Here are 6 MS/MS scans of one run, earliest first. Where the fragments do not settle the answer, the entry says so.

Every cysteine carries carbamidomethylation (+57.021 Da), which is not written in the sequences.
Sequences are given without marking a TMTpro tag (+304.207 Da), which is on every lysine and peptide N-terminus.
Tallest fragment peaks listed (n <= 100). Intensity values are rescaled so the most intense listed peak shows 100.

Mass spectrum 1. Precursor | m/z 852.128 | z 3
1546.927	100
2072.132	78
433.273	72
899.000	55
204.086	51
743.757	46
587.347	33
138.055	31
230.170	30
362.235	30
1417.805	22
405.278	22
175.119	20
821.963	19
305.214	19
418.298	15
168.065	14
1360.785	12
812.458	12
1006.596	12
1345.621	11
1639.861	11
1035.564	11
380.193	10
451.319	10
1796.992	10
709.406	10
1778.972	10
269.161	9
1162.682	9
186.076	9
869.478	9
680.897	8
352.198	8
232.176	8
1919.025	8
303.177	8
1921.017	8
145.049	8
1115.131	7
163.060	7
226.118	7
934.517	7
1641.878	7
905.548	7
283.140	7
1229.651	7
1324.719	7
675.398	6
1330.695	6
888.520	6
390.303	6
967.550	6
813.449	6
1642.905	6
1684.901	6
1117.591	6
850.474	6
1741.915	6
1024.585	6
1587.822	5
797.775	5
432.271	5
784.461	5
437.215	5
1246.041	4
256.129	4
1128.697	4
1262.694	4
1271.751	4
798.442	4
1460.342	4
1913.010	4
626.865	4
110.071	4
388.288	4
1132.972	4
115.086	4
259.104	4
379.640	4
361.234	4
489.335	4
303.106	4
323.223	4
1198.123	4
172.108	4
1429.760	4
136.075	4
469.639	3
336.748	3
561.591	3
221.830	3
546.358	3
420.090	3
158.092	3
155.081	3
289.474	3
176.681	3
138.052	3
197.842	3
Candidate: no reliable match

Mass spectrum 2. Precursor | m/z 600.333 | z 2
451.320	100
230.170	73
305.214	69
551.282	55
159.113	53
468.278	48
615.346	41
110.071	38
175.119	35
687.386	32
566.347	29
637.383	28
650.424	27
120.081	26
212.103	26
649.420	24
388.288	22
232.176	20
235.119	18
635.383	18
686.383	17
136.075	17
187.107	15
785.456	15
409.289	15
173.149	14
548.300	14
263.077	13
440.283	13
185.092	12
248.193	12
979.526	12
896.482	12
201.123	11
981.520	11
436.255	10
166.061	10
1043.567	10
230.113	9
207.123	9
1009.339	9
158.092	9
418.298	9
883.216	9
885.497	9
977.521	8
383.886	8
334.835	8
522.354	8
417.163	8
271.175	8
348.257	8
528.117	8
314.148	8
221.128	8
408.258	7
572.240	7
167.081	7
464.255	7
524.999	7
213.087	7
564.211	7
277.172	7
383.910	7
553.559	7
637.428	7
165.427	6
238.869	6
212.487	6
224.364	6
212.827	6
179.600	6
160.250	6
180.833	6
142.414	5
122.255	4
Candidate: no reliable match

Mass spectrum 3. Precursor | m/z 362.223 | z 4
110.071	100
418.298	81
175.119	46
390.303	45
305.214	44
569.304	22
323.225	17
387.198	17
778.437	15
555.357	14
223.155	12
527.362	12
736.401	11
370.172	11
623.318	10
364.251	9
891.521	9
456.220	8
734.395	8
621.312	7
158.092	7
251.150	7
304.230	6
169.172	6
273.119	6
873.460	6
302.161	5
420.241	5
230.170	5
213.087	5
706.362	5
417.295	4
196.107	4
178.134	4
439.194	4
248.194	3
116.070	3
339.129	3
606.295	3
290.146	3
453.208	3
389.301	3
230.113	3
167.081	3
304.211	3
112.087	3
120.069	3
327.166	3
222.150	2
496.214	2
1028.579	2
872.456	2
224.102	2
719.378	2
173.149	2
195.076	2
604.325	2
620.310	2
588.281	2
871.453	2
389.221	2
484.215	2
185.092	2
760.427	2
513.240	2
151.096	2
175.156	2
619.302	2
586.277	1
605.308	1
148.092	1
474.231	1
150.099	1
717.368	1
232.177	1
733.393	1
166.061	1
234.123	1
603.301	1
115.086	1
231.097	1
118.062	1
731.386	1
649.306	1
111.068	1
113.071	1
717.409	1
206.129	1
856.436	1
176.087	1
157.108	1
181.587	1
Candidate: not identified

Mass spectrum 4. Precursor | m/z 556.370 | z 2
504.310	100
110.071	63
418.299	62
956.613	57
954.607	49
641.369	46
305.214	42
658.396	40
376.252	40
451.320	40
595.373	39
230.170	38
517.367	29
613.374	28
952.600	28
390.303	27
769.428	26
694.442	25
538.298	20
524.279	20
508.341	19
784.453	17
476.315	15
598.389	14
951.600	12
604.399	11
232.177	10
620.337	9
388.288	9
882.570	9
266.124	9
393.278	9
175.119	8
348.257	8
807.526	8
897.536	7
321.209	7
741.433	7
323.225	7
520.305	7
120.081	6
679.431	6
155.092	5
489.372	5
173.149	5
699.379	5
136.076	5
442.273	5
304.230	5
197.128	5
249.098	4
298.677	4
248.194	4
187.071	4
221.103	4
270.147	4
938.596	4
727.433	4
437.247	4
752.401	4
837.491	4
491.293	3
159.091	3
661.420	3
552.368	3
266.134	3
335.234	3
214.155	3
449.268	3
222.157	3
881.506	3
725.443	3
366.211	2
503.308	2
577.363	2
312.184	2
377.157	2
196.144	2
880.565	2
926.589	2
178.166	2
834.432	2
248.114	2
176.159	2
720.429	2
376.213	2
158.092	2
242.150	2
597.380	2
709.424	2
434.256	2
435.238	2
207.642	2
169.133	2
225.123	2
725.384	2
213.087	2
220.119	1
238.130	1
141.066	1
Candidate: no reliable match
Seems to contain ions of: AQHQLGEFK (3+, m/z 555.99): y1+ 451.320, b2+ 504.310, y2+ 598.389, b3+ 641.369, y3+ 727.433, b4+ 769.428, y4+ 784.453, y5+ 897.536

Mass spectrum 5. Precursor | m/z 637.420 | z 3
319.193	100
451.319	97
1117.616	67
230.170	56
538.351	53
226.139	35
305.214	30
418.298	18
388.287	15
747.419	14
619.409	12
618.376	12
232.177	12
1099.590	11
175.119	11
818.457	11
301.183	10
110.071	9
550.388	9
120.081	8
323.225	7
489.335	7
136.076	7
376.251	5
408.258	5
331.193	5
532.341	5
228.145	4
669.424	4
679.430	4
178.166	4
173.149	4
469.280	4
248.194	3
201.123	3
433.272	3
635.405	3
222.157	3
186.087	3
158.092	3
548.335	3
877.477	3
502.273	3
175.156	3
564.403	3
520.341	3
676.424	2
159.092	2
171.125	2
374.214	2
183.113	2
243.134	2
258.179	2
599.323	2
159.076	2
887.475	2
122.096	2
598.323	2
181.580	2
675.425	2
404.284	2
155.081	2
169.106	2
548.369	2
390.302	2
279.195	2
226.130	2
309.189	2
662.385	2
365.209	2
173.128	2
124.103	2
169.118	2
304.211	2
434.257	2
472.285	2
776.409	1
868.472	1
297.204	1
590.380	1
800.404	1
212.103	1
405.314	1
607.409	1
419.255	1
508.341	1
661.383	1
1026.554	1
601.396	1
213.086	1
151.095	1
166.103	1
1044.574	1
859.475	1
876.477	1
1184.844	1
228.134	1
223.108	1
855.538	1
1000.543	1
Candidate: no peptide assigned

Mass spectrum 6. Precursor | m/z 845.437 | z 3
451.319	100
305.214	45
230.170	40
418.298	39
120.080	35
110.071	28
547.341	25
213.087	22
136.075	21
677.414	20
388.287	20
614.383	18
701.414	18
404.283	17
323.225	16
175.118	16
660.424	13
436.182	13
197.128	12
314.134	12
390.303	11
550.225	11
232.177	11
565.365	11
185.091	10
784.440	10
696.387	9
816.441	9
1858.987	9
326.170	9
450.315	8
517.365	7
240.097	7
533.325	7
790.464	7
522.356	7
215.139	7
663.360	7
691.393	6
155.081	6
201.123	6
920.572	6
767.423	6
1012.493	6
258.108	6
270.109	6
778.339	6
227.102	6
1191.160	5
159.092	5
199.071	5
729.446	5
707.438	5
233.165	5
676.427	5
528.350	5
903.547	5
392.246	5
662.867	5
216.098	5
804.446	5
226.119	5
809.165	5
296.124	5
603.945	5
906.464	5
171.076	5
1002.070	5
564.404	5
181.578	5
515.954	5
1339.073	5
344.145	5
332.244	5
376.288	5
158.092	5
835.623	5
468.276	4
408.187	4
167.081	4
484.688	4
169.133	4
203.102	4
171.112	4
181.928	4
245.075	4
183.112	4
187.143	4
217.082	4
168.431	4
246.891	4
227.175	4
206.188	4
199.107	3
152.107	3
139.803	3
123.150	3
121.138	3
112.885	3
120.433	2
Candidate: unassigned

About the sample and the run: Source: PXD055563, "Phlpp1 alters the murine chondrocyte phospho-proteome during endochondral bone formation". Species of origin: Mus musculus. Conditions of this sample: material: chondrocytes; extract: total protein (unenriched); fraction: 06. The peptides result from digestion with trypsin. The experiment used Orbitrap Fusion Lumos as its mass spectrometer.